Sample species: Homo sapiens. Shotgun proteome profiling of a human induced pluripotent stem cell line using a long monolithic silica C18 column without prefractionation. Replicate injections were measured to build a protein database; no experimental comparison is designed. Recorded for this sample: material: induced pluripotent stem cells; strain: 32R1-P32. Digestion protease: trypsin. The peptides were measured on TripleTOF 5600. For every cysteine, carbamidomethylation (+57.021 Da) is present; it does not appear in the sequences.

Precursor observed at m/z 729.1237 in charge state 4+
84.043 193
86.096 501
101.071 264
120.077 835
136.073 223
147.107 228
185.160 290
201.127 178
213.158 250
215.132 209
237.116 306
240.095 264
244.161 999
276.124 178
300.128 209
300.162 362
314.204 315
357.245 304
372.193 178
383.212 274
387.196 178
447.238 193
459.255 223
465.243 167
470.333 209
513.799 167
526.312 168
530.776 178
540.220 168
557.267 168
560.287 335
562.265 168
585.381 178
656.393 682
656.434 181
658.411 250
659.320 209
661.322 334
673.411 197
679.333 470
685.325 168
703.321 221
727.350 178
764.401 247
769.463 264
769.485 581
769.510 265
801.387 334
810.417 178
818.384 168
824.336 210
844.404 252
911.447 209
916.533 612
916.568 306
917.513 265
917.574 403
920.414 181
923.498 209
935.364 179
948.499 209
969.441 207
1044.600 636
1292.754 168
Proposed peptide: VLTYSDLANTAQQSETFQFLADILPK (fairly confident, 90%)
Calculated mass: 2912.4808 Da; Matched intensity: 46%; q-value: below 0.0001; Source protein: Chromatin accessibility complex protein 1 (CHRAC1, Q9NRG0); Position in protein: 71-96; Species: Homo sapiens; Neutral mass: 2912.466 Da
Fragment ions: 244.161 (y2+); 357.245 (y3+); 470.333 (y4+); 656.393 (y6+); 769.485 (y7+); 916.533 (y8+); 1044.600 (y9+); 213.158 (b2+); 314.204 (b3+); 679.333 (b6+); 513.799 (y9-H2O++); 810.417 (y14-NH3++); 459.255 (b4-H2O+); 661.322 (b6-H2O+); 185.160 (a2+); 84.043 (imm(E-H2O)); 86.096 (imm(L/I)); 101.071 (imm(Q)); 120.077 (imm(F)); 136.073 (imm(Y))